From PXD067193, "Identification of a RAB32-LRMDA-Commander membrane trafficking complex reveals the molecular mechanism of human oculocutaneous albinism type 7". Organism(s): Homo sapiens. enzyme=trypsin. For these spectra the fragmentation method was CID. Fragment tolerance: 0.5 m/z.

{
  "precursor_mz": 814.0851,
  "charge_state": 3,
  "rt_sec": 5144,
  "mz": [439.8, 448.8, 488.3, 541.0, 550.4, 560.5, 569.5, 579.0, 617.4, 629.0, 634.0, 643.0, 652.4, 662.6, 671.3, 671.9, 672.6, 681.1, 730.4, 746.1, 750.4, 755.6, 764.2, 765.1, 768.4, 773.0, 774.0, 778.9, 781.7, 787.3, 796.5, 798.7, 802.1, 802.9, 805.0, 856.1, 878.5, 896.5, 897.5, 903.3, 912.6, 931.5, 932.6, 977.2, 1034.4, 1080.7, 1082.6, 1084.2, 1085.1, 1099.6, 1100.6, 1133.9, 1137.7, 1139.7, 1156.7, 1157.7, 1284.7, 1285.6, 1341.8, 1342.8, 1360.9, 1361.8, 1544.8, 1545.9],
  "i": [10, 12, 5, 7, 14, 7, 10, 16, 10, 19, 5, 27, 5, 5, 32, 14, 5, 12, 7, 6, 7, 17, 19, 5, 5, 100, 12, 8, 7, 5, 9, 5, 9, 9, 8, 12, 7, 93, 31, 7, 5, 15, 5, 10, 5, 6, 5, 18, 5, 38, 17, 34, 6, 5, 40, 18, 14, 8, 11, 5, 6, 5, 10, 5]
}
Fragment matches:
y4 488.3
y5 +E 617.4
y6 +L 730.4
y8 +NS 931.5
y10 +PA 1099.6
y10^2+ 550.4
y11 +G 1156.7
y11^2+ 579.0
y12^2+ +F 652.4
y13^2+ +G 681.1
y15 +PS 1544.8
y15^2+ 773.0
b5 768.4
b6 +Q 896.5
b6^2+ 448.8
b8 +PS 1080.7
b9 +G 1137.7
b9^2+ 569.5
b10 +F 1284.7
b10^2+ 643.0
b11 +G 1341.8
b11^2+ 671.3
b13^2+ +PA 755.6
b15^2+ +NS 856.1
b16^2+ +L 912.6
b17^2+ +E 977.2
b19^2+ +DV 1084.2
b20^2+ +V 1133.9
y10-17 1082.6
b5-18 750.4
b6-18 878.5
b10-18^2+ 634.0
b6 13C 897.5
y8 13C 932.6
y10 13C 1100.6
y11 13C 1157.7
b10 13C 1285.6
b11 13C 1342.8
y15 13C 1545.9
Candidates, best first:
1. [+229.1629]-HLNSSQPSGFGPANSLEDVVR, probability 0.99
Modifications: a TMT 6/10/11-plex tag on the N-terminus | Chemical formula: C102[13C]4H167N30[15N]O35 | Monoisotopic mass: 2439.2345 Da | Error: -0.4 ppm | Explained intensity: 78% | Bonds covered: 12 of 20 | Protein: Rho GTPase-activating protein 29 (ARHGAP29, Q52LW3) | Taxon: Homo sapiens | Observed mass: 2439.233 Da | Order not fixed by the main ion series: H1-S5, P7-S8, P12-A13, N14-S15, D18-V19